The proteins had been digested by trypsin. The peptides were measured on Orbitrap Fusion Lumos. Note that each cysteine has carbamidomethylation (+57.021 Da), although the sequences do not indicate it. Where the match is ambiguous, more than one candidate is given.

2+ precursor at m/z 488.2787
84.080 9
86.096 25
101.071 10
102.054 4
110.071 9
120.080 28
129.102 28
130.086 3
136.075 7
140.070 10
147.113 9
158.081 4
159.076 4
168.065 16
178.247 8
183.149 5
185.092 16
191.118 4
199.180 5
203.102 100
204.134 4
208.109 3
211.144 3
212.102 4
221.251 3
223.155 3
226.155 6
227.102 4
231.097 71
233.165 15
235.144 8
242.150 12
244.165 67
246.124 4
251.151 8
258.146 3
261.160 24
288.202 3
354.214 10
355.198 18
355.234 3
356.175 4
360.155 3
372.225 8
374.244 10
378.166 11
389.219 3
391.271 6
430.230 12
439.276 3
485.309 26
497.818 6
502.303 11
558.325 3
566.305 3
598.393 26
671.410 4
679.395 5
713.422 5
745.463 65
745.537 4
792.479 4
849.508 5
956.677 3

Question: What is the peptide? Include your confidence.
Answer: TEFLLQPK
Confidence: 0.99

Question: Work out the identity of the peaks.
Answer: 203.102 [a_2], 231.097 [b_2], 244.165 [y_2], 745.463 [y_6], 120.080 [imm F], 129.102 [y_1-H2O], 485.309 [y_4], 598.393 [y_5], 86.096 [imm L/I], 261.160 [int(FL)], 355.198 [y_3-NH3], 233.165 [int(FL-CO)], 242.150 [int(LQ)], 502.303 [int(FLLQ)], 378.166 [b_3], 101.071 [imm Q], 354.214 [y_3-H2O], 374.244 [int(FLL)], 147.113 [y_1], 84.080 [imm K-NH3], 372.225 [y_3], 226.155 [y_2-H2O], 102.054 [imm E], 355.234 [int(LLQ)], 360.155 [b_3-H2O], 130.086 [y_1-NH3]

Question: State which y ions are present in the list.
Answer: y1, y2, y3, y4, y5 and y6.

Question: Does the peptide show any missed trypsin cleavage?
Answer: Missed cleavages: none.

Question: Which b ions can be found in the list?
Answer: b2 and b3.

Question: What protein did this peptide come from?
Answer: Choline-binding protein (CTM46_02040, A0A2D3LI93), residues 363 to 370 (shared; other genes: 12).